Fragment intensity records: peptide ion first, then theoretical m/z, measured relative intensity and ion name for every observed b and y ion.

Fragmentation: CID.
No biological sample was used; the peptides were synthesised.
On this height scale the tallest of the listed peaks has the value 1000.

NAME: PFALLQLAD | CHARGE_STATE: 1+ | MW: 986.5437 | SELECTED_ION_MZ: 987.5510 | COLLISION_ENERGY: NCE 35
#Peak m/z	I	Annotation
316.166	60	b3
429.250	140	b4
446.225	30	y4
542.334	170	b5
559.309	40	y5
670.392	470	b6
672.393	80	y6
743.430	60	y7
783.476	970	b7
854.513	1000	b8
890.498	20	y8
//

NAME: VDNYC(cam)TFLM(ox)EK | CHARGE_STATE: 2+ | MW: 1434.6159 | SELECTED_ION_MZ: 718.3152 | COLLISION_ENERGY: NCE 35
#Peak m/z	I	Annotation
215.103	17	b2
276.155	102	y2
329.146	136	b3
392.699	51	y6++
423.191	508	y3
472.714	34	y7++
492.209	254	b4
536.275	441	y4
554.246	51	y8++
611.268	508	y9++
652.240	220	b5
668.781	203	y10++
683.343	407	y5
753.287	51	b6
784.391	559	y6
900.356	85	b7
944.422	1000	y7
1013.440	153	b8
1107.485	288	y8
1160.475	102	b9
1221.528	153	y9
1289.518	119	b10
1336.555	51	y10
//

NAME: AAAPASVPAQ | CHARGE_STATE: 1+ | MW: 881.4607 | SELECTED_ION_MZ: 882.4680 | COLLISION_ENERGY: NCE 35
#Peak m/z	I	Annotation
311.171	140	b4
315.166	140	y3
382.208	270	b5
414.235	20	y4
469.241	20	b6
501.267	10	y5
568.309	1000	b7
665.362	10	b8
669.357	330	y7
736.399	100	b9
740.394	100	y8
811.431	20	y9
//

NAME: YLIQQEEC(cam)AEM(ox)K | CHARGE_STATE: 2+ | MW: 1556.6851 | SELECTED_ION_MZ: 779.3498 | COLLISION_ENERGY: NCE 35
#Peak m/z	I	Annotation
277.155	450	b2
294.148	150	y2
390.239	400	b3
392.154	50	y6++
423.191	200	y3
456.676	150	y7++
494.228	200	y4
518.297	250	b4
520.705	150	y8++
584.734	250	y9++
641.276	750	y10++
646.356	500	b5
654.259	700	y5
697.818	600	y11++
904.441	400	b7
912.344	750	y7
1040.402	1000	y8
1064.472	150	b8
1135.509	350	b9
1168.461	850	y9
1264.551	200	b10
1281.545	500	y10
1411.587	150	b11
//

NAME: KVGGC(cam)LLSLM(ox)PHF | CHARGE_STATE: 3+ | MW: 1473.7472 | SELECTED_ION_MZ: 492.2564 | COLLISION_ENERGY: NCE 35
#Peak m/z	I	Annotation
166.086	90	y1
200.603	20	y3++
228.171	20	b2
274.120	40	y4++
285.192	10	b3
303.145	50	y2
308.168	110	b6++
330.662	130	y5++
342.214	50	b4
364.710	470	b7++
374.178	290	y6++
400.198	1000	y3
408.226	180	b8++
430.720	220	y7++
464.768	340	b9++
502.244	130	b5
538.286	840	b10++
547.233	380	y4
595.788	10	y10++
615.328	570	b6
624.299	130	y11++
655.341	320	b12++
660.317	300	y5
673.833	40	y12++
728.412	190	b7
747.349	910	y6
815.444	60	b8
860.433	80	y7
928.528	20	b9
//

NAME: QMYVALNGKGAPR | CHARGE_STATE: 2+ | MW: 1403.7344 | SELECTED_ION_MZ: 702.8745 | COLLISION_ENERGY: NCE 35
#Peak m/z	I	Annotation
260.106	19	b2
272.172	38	y2
343.209	38	y3
400.230	94	y4
406.741	38	y8++
423.170	57	b3
442.259	38	y9++
491.793	19	y10++
503.263	19	b9++
522.238	19	b4
528.325	38	y5
573.325	76	y11++
585.347	94	y6
593.275	19	b5
615.819	19	b12++
638.845	1000	y12++
812.474	113	y8
883.511	170	y9
982.579	94	y10
1133.577	38	b11
1145.643	76	y11
1230.630	19	b12
//

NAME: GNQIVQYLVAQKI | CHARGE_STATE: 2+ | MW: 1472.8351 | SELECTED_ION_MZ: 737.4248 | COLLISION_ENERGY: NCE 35
#Peak m/z	I	Annotation
260.197	310	y2
300.130	100	b3
388.255	100	y3
413.214	170	b4
459.293	760	y4
512.283	210	b5
558.361	620	y5
587.863	20	y10++
640.341	170	b6
651.893	110	y11++
671.445	390	y6
708.914	110	y12++
803.405	170	b7
834.508	250	y7
916.489	430	b8
962.567	370	y8
1015.557	1000	b9
1061.635	500	y9
1086.594	320	b10
1174.719	130	y10
1214.653	660	b11
//